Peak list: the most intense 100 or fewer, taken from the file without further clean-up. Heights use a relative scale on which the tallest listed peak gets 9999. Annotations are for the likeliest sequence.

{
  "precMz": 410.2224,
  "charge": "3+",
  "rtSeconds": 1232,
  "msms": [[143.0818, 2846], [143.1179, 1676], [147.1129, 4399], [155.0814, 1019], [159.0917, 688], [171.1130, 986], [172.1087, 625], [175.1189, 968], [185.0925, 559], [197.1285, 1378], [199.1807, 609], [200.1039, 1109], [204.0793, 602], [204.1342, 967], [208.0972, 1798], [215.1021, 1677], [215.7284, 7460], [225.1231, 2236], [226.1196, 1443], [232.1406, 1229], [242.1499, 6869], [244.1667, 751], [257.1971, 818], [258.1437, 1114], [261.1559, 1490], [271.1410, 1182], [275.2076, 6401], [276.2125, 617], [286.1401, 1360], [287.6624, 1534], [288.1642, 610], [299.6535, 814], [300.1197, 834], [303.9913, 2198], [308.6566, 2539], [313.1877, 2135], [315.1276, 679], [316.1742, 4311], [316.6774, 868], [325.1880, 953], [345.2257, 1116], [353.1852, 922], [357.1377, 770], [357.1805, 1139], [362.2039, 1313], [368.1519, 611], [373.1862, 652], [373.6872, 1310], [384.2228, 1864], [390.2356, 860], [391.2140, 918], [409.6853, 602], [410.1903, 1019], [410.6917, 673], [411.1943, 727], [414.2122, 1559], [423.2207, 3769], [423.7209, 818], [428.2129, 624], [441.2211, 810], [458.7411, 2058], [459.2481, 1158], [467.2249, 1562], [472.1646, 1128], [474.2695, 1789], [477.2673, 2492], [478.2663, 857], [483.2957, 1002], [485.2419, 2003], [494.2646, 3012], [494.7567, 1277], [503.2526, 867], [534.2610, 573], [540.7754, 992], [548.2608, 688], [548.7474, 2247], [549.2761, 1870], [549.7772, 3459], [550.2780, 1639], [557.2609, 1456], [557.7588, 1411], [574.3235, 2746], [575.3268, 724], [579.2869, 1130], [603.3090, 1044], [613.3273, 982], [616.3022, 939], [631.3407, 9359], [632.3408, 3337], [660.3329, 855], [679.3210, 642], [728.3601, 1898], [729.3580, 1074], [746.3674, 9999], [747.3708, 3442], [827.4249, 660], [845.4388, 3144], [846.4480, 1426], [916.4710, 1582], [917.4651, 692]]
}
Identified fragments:
  147.1129 y1+
  275.2076 y2+
  390.2356 y3+
  477.2673 y4+
  574.3235 y5+
  287.6624 y5++
  631.3407 y6+
  316.1742 y6++
  746.3674 y7+
  373.6872 y7++
  845.4388 y8+
  423.2207 y8++
  916.4710 y9+
  458.7411 y9++
  494.2646 y10++
  242.1499 b2+
  313.1877 b3+
  384.2228 b4+
  483.2957 b5+
  257.1971 y2-H2O+
  613.3273 y6-H2O+
  728.3601 y7-H2O+
  827.4249 y8-H2O+
  414.2122 y8-H2O++
  549.2761 y11-H2O++
  549.7772 y11-NH3++
  225.1231 b2-NH3+
  143.0818 int AA
  143.1179 int AV-CO
  155.0814 int GP
  171.1130 int AV
  172.1087 int QA-CO
  185.0925 int PS
  200.1039 int QA
  215.1021 int VD
  271.1410 int QAA
  286.1401 int AVD
  300.1197 int PSD
  357.1377 int DGPS
  428.2129 int PSDK
  276.2125 y2+ isotope
  288.1642 y5++ isotope
  316.6774 y6++ isotope
  423.7209 y8++ isotope
  478.2663 y4+ isotope
  550.2780 y11-NH3++ isotope
  575.3268 y5+ isotope
  632.3408 y6+ isotope
  729.3580 y7-H2O+ isotope
  747.3708 y7+ isotope
  846.4480 y8+ isotope
First choice: LQAAVDGPSDKK
P(correct): 99%
Chemical formula: C52H89N15O19; Calculated monoisotopic mass: 1227.6459 Da; Share of listed intensity explained: 65%; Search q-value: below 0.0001; Source protein: B-cell receptor-associated protein (BCAP31, Q5E9F1); Protein positions: 232-243; Residues whose order the peaks leave open: L1-Q2

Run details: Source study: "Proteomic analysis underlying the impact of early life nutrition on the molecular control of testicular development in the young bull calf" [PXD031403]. Derived from Bos taurus. Proteins were subjected to digestion with trypsin. MS/MS on Q Exactive, fragmentation by HCD.